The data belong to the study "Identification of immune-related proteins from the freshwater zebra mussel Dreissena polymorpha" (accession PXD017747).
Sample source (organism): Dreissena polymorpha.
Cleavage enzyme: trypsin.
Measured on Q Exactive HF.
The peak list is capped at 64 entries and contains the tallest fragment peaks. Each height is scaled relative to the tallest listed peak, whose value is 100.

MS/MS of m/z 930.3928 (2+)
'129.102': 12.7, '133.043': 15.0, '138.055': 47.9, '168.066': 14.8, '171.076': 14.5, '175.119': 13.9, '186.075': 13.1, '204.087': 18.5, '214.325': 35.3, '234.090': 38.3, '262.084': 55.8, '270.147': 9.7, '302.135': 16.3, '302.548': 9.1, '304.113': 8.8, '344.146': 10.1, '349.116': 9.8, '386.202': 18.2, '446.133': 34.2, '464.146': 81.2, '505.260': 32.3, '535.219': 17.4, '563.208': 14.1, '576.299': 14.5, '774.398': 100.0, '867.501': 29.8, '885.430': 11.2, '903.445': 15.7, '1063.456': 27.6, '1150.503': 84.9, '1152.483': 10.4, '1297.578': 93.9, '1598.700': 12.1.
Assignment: C(cam)TSDVFSC(cam)EPTATQEK (prob. 99%)
Molecular formula: C75H118N20O31S2; Share of listed intensity explained: 76%; Backbone bonds with an ion: 10 of 15; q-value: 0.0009; Protein's organism: Dreissena polymorpha; Specificity: one end was not made by the enzyme
Ions assigned:
505.260 → y(4)
576.299 → y(5) +A
774.398 → y(7) +PT
903.445 → y(8) +E
1063.456 → y(9) +C(cam)
1150.503 → y(10) +S
1297.578 → y(11) +F
1598.700 → y(14) +SDV
262.084 → b(2) +C(cam)T
349.116 → b(3) +S
464.146 → b(4) +D
563.208 → b(5) +V
129.102 → y(1)-H2O
386.202 → y(3)-H2O
885.430 → y(8)-H2O
446.133 → b(4)-H2O
133.043 → a(1)
234.090 → a(2)
535.219 → a(5)
302.135 → SDV internal
304.113 → TSD internal